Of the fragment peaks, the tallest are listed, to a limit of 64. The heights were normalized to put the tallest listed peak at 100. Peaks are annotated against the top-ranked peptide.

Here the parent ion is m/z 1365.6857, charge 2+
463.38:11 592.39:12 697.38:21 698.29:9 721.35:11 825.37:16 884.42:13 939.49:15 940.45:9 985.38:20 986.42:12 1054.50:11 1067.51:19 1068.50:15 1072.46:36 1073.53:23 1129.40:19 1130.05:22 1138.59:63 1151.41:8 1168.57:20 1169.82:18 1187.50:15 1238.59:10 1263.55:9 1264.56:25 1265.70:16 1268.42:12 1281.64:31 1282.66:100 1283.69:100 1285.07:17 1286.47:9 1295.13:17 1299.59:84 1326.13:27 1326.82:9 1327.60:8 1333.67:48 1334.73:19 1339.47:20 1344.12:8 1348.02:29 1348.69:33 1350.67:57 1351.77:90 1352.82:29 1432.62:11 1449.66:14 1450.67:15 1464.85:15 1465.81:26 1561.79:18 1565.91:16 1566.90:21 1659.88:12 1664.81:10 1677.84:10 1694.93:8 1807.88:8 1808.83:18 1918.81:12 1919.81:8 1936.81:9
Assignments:
y2 +SK(+229.16): 463.38
y3 +E: 592.39
y4 +E: 721.35
y5 +Y: 884.42
y6 +T: 985.38
y7 +S: 1072.46
y9 +PL: 1282.66
y10 +S(+79.97): 1449.66
y17(2+): 1138.59
y18(2+) +P: 1187.50
b4: 697.38
b5 +Q: 825.37
b6 +N: 939.49
b7 +Q: 1067.51
b8 +T: 1168.57
b9 +I: 1281.64
y7-H2O: 1054.50
y10-H3PO4: 1351.77
y10-NH3: 1432.62
y11-H3PO4: 1464.85
y12-H3PO4: 1565.91
y14-H3PO4: 1807.88
b9-H2O: 1263.55
b10-H3PO4: 1350.67
y9-H2O or b9-NH3: 1264.56
b4 isotope: 698.29
b6 isotope: 940.45
y6 isotope: 986.42
b7 isotope: 1068.50
y7 isotope: 1073.53
y9 isotope: 1283.69
y10-H3PO4 isotope: 1352.82
y10 isotope: 1450.67
Call: (+229.16)-QPLEQNQTIS(+79.97)PLSTYEESK(+229.16) [very high]
Mods: a TMT 6/10/11-plex tag on the N-terminus, phosphorylation on S10 and a TMT 6/10/11-plex tag on K19 | Monoisotopic mass: 2729.3567 Da | Intensity explained: 60% | Bonds covered: 15 of 18 | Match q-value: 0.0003 | Residues the ladder does not order: L3-E4, P11-L12, S18-K19

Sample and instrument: organism=Homo sapiens. The peptides come from proteins digested with trypsin. Mass spectrometer: Orbitrap Fusion Lumos. Fragmentation method: CID. MS2 resolution: low (0.5 m/z tolerance).